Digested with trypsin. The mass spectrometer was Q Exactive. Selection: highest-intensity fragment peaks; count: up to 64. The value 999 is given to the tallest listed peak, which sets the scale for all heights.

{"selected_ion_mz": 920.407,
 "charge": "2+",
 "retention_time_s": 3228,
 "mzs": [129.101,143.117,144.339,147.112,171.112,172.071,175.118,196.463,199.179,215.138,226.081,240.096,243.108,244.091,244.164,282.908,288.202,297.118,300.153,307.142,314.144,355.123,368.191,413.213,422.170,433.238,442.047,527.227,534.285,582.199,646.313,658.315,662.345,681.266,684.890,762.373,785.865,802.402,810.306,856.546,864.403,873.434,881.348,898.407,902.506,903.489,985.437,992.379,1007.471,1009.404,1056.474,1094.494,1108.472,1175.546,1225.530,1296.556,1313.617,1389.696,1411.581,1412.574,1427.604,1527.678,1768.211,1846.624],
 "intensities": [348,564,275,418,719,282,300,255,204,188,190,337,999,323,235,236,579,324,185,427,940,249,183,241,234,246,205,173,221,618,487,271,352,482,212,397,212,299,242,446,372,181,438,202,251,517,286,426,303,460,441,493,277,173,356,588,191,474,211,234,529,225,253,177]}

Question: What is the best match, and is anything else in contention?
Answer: NGAAVMAMTESDGATASQK (prob. 0.90)

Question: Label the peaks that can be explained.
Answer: 147.112 = y1; 433.238 = y4; 534.285 = y5; 662.345 = y7; 864.403 = y9; 1094.494 = y11; 1225.530 = y12; 1296.556 = y13; 1427.604 = y14; 172.071 = b2; 243.108 = b3; 314.144 = b4; 413.213 = b5; 129.101 = y1-18; 226.081 = b3-17; 297.118 = b4-17; 527.227 = b6-17; 244.091 = internal DGA
Probably co-isolated: GLEQDSTVQAEVC[Carbamidomethyl]DC[Carbamidomethyl]K, charge 2, m/z 919.90; its peaks: 171.112 = b2; 300.153 = b3; 307.142 = y2; 422.170 = y3; 582.199 = y4; 681.266 = y5; 810.306 = y6; 881.348 = y7; 1009.404 = y8; 1108.472 = y9; 1411.581 = y12